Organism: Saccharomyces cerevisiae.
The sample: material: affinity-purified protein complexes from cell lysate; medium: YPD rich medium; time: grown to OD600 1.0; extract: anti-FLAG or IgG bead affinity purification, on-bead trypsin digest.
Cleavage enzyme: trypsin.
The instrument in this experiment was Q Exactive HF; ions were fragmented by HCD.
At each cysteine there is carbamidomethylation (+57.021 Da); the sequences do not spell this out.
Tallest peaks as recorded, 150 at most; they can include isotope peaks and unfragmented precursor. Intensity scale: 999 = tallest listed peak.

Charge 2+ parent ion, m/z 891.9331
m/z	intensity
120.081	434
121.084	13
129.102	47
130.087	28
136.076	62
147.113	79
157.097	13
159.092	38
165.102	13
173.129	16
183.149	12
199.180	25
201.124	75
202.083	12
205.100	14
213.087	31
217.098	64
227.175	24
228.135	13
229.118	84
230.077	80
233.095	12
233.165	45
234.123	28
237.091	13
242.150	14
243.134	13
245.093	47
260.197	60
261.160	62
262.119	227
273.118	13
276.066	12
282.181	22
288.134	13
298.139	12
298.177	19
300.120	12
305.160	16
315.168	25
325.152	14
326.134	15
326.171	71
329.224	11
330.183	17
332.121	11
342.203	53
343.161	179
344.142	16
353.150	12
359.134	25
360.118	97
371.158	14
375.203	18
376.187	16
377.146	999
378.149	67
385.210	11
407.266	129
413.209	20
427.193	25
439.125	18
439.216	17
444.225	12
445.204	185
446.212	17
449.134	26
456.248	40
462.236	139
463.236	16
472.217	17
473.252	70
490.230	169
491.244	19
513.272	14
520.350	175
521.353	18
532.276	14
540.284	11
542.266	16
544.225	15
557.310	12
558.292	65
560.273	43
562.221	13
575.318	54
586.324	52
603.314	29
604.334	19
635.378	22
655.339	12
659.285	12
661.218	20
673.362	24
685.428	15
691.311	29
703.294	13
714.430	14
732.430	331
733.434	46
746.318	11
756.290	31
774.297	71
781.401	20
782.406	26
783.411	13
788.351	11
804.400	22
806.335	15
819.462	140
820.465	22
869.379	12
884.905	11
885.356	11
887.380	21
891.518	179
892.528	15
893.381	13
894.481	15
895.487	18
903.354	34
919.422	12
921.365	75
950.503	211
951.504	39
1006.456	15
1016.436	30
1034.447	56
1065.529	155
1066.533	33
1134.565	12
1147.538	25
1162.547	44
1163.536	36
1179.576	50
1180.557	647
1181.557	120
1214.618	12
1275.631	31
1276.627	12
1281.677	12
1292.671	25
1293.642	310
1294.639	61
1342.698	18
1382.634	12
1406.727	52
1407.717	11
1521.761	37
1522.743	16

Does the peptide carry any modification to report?
Yes. On the peptide: deamidation on N6.

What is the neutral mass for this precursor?
A neutral mass of 1781.852 Da follows from (m/z − 1.00728) × 2.

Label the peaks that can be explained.
120.08 F immonium, 121.08 F immonium M+1, 129.10 y1-H2O, 130.09 y1-NH3, 147.11 y1, 199.18 int(LL-CO), 201.12 int(DL-CO), 202.08 int(ND-CO), 213.09 int(PD), 227.18 int(LL), 229.12 int(DL), 230.08 int(ND), 233.17 int(LF-CO), 234.12 a2, 245.09 b2-NH3, 260.20 y2, 261.16 int(LF), 262.12 b2, 300.12 int(SPD), 326.17 int(PDL), 342.20 int(DLL), 343.16 int(NDL), 359.13 b3-H2O, 360.12 b3-NH3, 376.19 int(DLF), 377.15 b3, 378.15 b3 M+1, 407.27 y3, 449.13 int(N[+0.9840]DMS), 456.25 int(NDLL), 462.24 a4, 463.24 a4 M+1, 472.22 b4-H2O, 490.23 b4, 520.35 y4, 521.35 y4 M+1, 575.32 a5, 586.32 int(PDLFI), 603.31 b5, 635.38 y5, 732.43 y6, 733.43 y6 M+1, 819.46 y7, 820.47 y7 M+1, 950.50 y8, 951.50 y8 M+1, 1065.53 y9, 1066.53 y9 M+1, 1162.55 y10-H2O, 1163.54 y10-NH3, 1180.56 y10, 1181.56 y10 M+1, 1275.63 y11-H2O, 1276.63 y11-H2O M+1, 1293.64 y11, 1294.64 y11 M+1, 1406.73 y12, 1521.76 y13

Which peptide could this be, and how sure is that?
FNDLLN[+0.9840]DMSPDLFIK [0.99]

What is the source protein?
Histone demethylase JHD2 (JHD2, P47156), residues 458 to 472.

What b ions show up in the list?
b2, b3, b4 and b5.

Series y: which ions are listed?
y1, y2, y3, y4, y5, y6, y7, y8, y9, y10, y11, y12 and y13.

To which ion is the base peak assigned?
m/z 377.146 is b3: the first 3 residues (FND), charge 1+.